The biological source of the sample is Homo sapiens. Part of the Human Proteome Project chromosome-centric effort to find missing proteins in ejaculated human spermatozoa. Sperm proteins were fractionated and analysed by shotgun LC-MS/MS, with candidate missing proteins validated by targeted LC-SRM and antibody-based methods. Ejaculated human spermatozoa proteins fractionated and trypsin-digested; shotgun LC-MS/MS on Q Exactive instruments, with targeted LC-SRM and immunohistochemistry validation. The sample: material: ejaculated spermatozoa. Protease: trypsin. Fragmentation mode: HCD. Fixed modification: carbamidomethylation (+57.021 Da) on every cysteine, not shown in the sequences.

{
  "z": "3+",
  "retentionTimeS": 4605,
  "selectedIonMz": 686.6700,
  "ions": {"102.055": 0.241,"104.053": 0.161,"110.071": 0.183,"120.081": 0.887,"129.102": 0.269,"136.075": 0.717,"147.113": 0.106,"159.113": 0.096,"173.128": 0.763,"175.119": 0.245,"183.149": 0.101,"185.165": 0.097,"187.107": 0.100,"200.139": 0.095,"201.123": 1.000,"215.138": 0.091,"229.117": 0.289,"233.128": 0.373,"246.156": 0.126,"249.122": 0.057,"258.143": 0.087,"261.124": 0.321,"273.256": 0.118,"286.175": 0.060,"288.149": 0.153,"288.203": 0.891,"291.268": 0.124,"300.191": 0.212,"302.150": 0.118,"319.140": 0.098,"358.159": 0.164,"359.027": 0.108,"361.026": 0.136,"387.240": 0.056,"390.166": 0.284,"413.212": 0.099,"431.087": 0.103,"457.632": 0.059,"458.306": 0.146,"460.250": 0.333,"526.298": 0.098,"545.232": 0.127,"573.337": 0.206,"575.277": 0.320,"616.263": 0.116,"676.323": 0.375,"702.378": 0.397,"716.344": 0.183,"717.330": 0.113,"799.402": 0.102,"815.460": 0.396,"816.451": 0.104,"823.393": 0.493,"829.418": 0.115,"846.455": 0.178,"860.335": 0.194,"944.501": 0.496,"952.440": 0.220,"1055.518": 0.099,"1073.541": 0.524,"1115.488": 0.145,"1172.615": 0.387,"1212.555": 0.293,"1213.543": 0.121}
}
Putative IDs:
- FGPLGFNIPYEFTDGDLR (confident)
Modifications: none; Formula: C97H136N22O28; Theoretical neutral mass: 2056.9894 Da; Error: -0.6 ppm; Intensity explained: 41%; Protein's organism: Homo sapiens; Observed mass: 2056.988 Da
Fragment assignments: imm(E) at 102.06 | imm(F) at 120.08 | imm(Y) at 136.08 | y1 at 175.12 | y5++ at 288.15 | y2 at 288.20 | b3 at 302.15 | int(GFN) at 319.14 | int(PYE) at 390.17 | y4 at 460.25 | y5 at 575.28 | y6 at 676.32 | b7-NH3 at 716.34 | y7 at 823.39 | b8-NH3 at 829.42 | b8 at 846.46 | y8 at 952.44 | y9 at 1115.49 | y10 at 1212.56